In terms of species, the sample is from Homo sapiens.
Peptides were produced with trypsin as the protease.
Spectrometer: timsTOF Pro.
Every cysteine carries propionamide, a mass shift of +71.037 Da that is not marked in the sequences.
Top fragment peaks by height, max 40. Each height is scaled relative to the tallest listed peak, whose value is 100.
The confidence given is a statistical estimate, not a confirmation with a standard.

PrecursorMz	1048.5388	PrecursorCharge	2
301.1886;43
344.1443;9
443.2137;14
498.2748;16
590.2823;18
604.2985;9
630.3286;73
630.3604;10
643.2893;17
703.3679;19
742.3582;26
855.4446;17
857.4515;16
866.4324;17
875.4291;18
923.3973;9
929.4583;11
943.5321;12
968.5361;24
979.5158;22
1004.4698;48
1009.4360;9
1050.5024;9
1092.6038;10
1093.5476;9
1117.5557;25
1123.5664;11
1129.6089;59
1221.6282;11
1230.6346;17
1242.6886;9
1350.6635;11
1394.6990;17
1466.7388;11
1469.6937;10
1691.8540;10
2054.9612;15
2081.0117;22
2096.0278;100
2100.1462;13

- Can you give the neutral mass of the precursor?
  2095.063 Da, where the mass equals 2 times (m/z − 1.00728).

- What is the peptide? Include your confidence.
  EDVVFLYLIEMDSQLPGK (0.98)

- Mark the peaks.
  301.1886 -> y3, 344.1443 -> b3, 443.2137 -> b4, 590.2823 -> b5, 703.3679 -> b6, 866.4324 -> b7, 875.4291 -> y8, 979.5158 -> b8, 1004.4698 -> y9, 1092.6038 -> b9, 1117.5557 -> y10, 1221.6282 -> b10, 1230.6346 -> y11

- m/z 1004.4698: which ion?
  m/z 1004.4698 corresponds to y9, i.e. the last 9 residues (EMDSQLPGK), charge 1+.